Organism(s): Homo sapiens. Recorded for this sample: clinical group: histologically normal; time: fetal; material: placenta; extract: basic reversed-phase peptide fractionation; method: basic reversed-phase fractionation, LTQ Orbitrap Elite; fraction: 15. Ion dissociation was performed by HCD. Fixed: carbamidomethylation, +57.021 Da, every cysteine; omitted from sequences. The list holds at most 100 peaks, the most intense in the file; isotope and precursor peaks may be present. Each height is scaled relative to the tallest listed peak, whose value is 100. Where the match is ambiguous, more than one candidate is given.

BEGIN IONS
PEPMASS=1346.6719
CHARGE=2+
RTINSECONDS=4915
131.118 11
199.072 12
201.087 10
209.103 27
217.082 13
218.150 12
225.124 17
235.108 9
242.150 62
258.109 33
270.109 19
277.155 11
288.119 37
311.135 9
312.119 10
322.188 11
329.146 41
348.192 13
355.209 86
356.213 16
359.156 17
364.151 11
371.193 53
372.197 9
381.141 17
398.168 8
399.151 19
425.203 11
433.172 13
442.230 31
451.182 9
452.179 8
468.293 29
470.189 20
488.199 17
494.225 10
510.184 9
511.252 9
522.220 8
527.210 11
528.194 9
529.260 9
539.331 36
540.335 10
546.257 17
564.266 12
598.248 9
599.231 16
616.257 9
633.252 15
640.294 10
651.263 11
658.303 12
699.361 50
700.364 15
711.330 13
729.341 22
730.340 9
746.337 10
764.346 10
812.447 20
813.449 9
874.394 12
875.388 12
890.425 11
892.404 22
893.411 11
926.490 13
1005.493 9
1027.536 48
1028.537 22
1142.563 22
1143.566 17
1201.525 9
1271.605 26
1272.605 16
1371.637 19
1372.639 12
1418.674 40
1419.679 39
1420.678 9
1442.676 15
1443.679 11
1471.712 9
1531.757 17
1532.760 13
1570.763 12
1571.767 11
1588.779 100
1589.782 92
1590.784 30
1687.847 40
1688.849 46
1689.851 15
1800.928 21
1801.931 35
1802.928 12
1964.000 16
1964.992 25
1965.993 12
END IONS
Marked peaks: 199.072 int. SE-H2O, 201.087 int. EA, 209.103 int. HA, 217.082 int. SE, 218.150 y2, 225.124 b2-NH3, 235.108 int. AY, 242.150 b2, 258.109 int. QE, 270.109 int. EAS-H2O, 277.155 int. YL, 288.119 int. EAS, 311.135 int. QEA-H2O, 322.188 int. AIH, 329.146 int. QEA, 348.192 int. AYL, 355.209 y3, 356.213 y3 isotope, 359.156 int. ASEA, 364.151 int. EAY, 371.193 b3, 372.197 b3 isotope, 425.203 b4-NH3, 442.230 b4, 451.182 int. SEAY, 468.293 y4, 511.252 b5-H2O, 529.260 b5, 539.331 y5, 540.335 y5 isotope, 640.294 b6-H2O, 658.303 b6, 699.361 y6, 700.364 y6 isotope, 711.330 b7-H2O, 729.341 b7, 730.340 b7 isotope, 812.447 y7, 813.449 y7 isotope, 874.394 b8-H2O, 892.404 b8, 893.411 b8 isotope, 926.490 y8, 1005.493 b9, 1027.536 y9, 1028.537 y9 isotope, 1142.563 y10, 1143.566 y10 isotope, 1271.605 y11, 1272.605 y11 isotope, 1418.674 y12, 1419.679 y12 isotope, 1420.678 y12 2nd isotope, 1531.757 y13, 1532.760 y13 isotope, 1570.763 y14-H2O, 1571.767 y14-H2O isotope, 1588.779 y14, 1589.782 y14 isotope, 1590.784 y14 2nd isotope, 1687.847 y15, 1688.849 y15 isotope, 1689.851 y15 2nd isotope, 1800.928 y16, 1801.931 y16 isotope, 1802.928 y16 2nd isotope, 1964.000 y17, 1964.992 y17 isotope, 1965.993 y17 2nd isotope
Top hit: LQEASEAYLVGLFEDTNLCAIHAK
Match probability: 99%
Modified residues: only the fixed ones
Monoisotopic mass: 2691.3214 Da
Intensity explained: 81%
Backbone bonds with an ion: 21 of 23
Residues whose order the peaks leave open: L1-Q2, A23-K24